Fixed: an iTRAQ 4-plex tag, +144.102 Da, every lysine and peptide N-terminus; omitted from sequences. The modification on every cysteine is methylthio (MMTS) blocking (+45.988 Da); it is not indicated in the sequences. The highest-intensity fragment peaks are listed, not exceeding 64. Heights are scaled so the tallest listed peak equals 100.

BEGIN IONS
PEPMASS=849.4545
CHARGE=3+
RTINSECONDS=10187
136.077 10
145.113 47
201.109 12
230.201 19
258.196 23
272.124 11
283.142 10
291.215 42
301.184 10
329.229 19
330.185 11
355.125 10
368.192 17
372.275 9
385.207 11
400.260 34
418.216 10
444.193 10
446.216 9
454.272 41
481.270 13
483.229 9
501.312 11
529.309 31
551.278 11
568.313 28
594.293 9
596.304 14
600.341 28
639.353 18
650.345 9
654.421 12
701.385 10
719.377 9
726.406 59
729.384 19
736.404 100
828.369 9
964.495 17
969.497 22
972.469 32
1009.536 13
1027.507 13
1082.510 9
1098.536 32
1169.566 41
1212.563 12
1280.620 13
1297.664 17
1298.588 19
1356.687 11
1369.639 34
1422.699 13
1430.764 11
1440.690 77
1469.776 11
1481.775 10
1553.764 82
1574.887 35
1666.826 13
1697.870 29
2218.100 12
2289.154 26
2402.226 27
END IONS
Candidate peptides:
- IAAEAEQDLRDLLDIPANYK (confidence 99%)
PTMs: only the fixed ones
Theoretical neutral mass: 2545.3632 Da
Source protein: Phosphoserine aminotransferase (serC, B5EPR5)
Protein positions: 50-69
Order taken from the database: Q7-D8, L9-D11, L13-D14
Peak labels: [(736.40, "y5+"), (291.22, "y1+"), (454.27, "y2+"), (1574.89, "y12+"), (400.26, "b3+"), (972.47, "b8+"), (529.31, "b4+"), (1697.87, "b14+"), (568.31, "y3+"), (600.34, "b5+"), (2289.15, "y19+"), (258.20, "b1+"), (729.38, "b6+"), (230.20, "a1+"), (329.23, "b2+"), (639.35, "y4+"), (1009.54, "y16++"), (2218.10, "y18+"), (1469.78, "b12+"), (272.12, "internal AAE"), (501.31, "a4+"), (1356.69, "b11+"), (136.08, "imm. Y"), (701.39, "a6+"), (719.38, "y5-NH3+"), (372.28, "a3+")]

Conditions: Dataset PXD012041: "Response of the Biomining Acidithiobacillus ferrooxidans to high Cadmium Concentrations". The sample analysed here came from Acidithiobacillus ferrooxidans ATCC 53993. Recorded for this sample: strain: ATCC 53993; material: cells; itraq mix: control (114), adapted to 100 mM CdSO4 (115), 60 min shock in 75 mM CdSO4 (116). The proteins underwent trypsin digestion. The spectra were recorded on TripleTOF 5600.